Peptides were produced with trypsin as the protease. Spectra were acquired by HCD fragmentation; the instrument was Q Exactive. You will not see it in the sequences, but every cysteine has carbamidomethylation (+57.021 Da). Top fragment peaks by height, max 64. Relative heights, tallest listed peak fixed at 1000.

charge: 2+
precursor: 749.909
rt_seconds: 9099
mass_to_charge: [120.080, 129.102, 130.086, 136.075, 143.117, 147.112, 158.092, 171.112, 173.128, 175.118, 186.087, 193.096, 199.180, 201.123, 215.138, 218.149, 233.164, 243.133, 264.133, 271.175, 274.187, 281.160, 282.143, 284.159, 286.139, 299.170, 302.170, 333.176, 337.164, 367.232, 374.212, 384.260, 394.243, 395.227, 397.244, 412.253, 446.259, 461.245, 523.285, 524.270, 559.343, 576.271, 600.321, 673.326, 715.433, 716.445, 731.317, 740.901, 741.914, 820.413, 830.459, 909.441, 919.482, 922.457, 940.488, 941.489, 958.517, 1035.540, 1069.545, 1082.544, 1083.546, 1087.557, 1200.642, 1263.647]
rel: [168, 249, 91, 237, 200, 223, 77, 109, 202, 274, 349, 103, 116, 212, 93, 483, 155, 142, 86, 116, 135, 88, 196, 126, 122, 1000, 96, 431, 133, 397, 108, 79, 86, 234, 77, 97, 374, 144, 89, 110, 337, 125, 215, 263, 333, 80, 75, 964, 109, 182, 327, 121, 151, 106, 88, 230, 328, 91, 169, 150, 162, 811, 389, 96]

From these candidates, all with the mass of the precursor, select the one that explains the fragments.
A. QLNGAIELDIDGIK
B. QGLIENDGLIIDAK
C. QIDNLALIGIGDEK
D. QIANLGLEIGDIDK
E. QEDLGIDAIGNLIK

Option B.

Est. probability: 0.99
Fragment ions: y1 (147.112), y2 (218.149), y3 (333.176), y4 (446.259), y5 (559.343), y9 (958.517), y10 (1087.557), y11 (1200.642), b2 (186.087), b3 (299.170), b4 (412.253), y1-H2O (129.102), y1-NH3 (130.086), y2-NH3 (201.123), y9-NH3 (941.489), y10-H2O (1069.545), b3-H2O (281.160), b3-NH3 (282.143), b4-H2O (394.243), b4-NH3 (395.227), b5-H2O (523.285), b5-NH3 (524.270), b9-H2O (922.457), b10-H2O (1035.540), b12-H2O (1263.647), a2 (158.092), a3 (271.175), a4 (384.260), precursor-H2O++ (740.901), internal GL-CO (143.117), internal GL (171.112), internal IE-CO (215.138), internal IE (243.133), internal DGL (286.139)